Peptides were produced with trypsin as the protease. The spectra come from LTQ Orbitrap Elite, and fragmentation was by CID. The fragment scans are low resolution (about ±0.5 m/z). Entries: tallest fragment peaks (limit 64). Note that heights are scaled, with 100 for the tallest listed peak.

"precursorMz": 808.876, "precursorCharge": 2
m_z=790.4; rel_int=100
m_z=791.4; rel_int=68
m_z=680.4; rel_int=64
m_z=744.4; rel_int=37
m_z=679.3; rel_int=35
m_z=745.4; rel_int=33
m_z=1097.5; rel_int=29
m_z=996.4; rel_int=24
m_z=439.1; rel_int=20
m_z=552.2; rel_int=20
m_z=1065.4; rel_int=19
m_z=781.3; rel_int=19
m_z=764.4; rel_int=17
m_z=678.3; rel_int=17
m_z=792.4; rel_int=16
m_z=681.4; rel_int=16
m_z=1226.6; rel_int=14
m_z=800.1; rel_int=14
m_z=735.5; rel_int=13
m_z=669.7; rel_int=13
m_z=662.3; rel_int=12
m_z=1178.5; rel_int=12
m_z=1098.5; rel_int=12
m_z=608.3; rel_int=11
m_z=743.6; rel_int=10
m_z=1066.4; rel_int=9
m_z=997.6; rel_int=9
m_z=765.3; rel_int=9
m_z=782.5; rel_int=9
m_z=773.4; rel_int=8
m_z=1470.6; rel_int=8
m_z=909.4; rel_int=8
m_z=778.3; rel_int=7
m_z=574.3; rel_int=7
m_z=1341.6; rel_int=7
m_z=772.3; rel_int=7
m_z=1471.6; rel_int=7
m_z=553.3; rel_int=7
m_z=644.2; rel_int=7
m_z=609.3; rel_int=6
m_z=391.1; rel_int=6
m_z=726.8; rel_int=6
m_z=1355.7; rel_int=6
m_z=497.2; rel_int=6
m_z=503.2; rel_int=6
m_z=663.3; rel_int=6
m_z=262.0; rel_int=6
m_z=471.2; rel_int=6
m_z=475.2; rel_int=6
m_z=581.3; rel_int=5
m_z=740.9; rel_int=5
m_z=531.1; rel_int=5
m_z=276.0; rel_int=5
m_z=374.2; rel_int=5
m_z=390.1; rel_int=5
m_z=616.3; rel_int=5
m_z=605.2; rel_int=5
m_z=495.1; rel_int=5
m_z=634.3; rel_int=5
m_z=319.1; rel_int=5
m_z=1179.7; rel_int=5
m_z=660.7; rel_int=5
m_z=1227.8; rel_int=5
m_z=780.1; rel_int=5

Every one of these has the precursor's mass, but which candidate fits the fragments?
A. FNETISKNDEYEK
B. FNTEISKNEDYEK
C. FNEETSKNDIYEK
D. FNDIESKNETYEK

C: FNEETSKNDIYEK.

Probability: 99%
Annotated peaks: 1097.5 (y9) | 996.4 (y8) | 439.1 (y3) | 552.2 (y4) | 1065.4 (b9) | 781.3 (y6) | 764.4 (y6-17) | 678.3 (y11(2+)) | 1226.6 (y10) | 800.1 (prec-18(2+)) | 735.5 (y12(2+)) | 1178.5 (b10) | 1098.5 (y9+i) | 1066.4 (b9+i) | 997.6 (y8+i) | 765.3 (y6-17+i) | 782.5 (y6+i) | 1470.6 (b12) | 909.4 (y7) | 1341.6 (b11) | 1471.6 (b12+i) | 553.3 (y4+i) | 391.1 (b3) | 1355.7 (y11) | 503.2 (b4-17) | 262.0 (b2) | 276.0 (y2) | 374.2 (b3-17) | 1179.7 (b10+i) | 1227.8 (y10+i)